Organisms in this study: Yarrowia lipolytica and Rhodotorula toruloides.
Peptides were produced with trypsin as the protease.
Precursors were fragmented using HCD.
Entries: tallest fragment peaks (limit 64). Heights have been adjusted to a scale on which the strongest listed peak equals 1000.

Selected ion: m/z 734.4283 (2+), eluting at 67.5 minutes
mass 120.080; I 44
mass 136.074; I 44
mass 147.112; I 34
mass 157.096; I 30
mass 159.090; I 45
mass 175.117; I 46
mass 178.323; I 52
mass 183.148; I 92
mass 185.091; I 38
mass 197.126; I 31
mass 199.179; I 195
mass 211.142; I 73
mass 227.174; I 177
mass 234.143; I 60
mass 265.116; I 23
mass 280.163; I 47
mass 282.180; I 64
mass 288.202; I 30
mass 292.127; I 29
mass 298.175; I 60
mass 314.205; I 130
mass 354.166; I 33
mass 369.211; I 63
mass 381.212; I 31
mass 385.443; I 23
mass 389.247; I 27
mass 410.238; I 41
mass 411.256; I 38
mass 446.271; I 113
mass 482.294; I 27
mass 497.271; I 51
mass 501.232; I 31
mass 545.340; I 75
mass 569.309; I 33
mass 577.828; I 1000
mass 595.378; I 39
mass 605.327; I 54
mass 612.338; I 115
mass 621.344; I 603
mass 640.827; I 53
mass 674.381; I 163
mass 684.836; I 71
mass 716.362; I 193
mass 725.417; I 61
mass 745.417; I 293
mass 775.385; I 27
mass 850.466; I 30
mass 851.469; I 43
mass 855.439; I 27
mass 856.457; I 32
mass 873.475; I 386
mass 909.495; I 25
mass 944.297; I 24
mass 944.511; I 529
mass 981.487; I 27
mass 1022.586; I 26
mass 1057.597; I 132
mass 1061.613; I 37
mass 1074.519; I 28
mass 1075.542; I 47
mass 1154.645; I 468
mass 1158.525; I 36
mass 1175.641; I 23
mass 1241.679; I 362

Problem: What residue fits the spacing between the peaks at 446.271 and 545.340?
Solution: Here the gap is 99.069, a match for valine (V) with its residue mass of 99.068.

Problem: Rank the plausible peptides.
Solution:
  LLSPLAQAEVGTIR: confident

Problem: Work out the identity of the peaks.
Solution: 157.10 -> internal VG | 175.12 -> y1 | 183.15 -> internal PL-CO | 185.09 -> internal SP | 199.18 -> a2 | 211.14 -> internal PL | 227.17 -> b2 | 280.16 -> internal LSP-H2O | 282.18 -> internal PLA | 288.20 -> y2 | 298.18 -> internal LSP | 314.21 -> b3 | 369.21 -> internal SPLA | 389.25 -> y3 | 410.24 -> internal PLAQ | 411.26 -> b4 | 446.27 -> y4 | 545.34 -> y5 | 569.31 -> y11-NH3^2+ | 577.83 -> y11^2+ | 595.38 -> b6 | 612.34 -> y12-H2O^2+ | 621.34 -> y12^2+ | 674.38 -> y6 | 725.42 -> prec-H2O^2+ | 745.42 -> y7 | 856.46 -> y8-NH3 | 873.48 -> y8 | 944.51 -> y9 | 1022.59 -> b10 | 1057.60 -> y10 | 1154.65 -> y11 | 1241.68 -> y12

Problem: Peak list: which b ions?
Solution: b2, b3, b4, b6 and b10.